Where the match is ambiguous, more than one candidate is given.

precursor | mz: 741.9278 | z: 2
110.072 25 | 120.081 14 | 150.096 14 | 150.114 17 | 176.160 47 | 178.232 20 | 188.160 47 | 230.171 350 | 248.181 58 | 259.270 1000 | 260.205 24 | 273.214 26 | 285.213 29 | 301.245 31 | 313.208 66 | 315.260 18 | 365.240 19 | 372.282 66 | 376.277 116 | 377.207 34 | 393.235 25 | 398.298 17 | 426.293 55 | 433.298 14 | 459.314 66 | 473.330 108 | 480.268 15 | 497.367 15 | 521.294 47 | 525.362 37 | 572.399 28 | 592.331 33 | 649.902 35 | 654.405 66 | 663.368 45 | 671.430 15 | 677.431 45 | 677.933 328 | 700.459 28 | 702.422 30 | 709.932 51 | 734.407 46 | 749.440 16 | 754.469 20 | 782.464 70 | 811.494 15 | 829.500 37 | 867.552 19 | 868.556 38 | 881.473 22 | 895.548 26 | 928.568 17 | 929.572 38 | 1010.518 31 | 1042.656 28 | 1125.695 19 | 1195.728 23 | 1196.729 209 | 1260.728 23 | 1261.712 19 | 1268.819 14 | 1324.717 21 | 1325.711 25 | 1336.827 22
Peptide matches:
  [TMT6plex]-YQAAAFEPK[TMT6plex] | 0.90
Modifications: a TMT 6/10/11-plex tag on the N-terminus and a TMT 6/10/11-plex tag on K9; Elemental formula: C64[13C]8H109N13[15N]2O18; Calculated monoisotopic mass: 1481.8284 Da; Backbone bonds with an ion: 8 of 8; Neutral mass: 1481.841 Da; Order not fixed by the main ion series: none
Marked peaks:
120.081 → Imm-F
230.171 → tag ion
365.240 → a(1)
376.277 → y(1)
393.235 → b(1)
473.330 → y(2)
521.294 → b(2)
592.331 → b(3)
663.368 → b(4)
734.407 → b(5)
749.440 → y(4)
881.473 → b(6)
1010.518 → b(7)

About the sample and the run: The sample analysed here came from Bacillus subtilis PY79. Sample details: strain: PY79; material: mature spores; extract: high pH reversed-phase peptide fraction; fraction: 4. The proteins had been digested by trypsin. Measured on Orbitrap Fusion.